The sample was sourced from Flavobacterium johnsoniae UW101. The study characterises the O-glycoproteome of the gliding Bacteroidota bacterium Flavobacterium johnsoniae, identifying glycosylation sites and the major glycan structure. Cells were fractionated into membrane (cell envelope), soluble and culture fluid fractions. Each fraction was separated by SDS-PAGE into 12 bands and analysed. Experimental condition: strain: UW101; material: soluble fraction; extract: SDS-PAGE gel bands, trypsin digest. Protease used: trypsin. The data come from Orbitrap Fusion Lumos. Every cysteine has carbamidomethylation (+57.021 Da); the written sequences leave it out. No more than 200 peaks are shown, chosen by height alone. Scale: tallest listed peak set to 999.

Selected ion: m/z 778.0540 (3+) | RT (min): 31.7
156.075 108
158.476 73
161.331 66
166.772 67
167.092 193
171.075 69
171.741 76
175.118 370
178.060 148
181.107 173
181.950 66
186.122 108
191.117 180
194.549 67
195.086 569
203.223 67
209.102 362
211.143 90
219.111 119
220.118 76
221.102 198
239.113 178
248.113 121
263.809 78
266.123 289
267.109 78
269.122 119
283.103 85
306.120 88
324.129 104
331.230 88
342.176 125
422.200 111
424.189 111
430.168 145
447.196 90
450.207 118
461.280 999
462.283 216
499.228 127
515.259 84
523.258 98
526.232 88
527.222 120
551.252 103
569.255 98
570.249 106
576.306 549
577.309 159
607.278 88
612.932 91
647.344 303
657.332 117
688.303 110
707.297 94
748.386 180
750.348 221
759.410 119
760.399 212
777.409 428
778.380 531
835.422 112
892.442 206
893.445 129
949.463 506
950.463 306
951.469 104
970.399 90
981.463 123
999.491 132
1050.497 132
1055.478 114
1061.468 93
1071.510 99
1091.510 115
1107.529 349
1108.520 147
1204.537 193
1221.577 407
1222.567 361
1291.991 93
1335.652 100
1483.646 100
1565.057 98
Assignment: FAGPGNIQNVINGTGGSTAN(+0.98)GTKR
Assignment confidence: 98%
Also possible: none
Modified residues: deamidation on N20 | Mass error: -7.1 ppm | Intensity explained: 42% | Cleavages seen: 12 of 23 | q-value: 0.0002
Marked peaks:
175.12 y1
191.12 a2
219.11 b2
269.12 int(PGN)
342.18 int(QNV)
461.28 y4
462.28 y4 iso1
526.23 b6-18
527.22 b6-17
576.31 y5
577.31 y5 iso1
647.34 y6
657.33 b7
748.39 y7
835.42 y8
892.44 y9
893.45 y9 iso1
949.46 y10
950.46 y10 iso1
951.47 y10 iso2
981.46 b10-17
1107.53 y12
1204.54 y13-17
1221.58 y13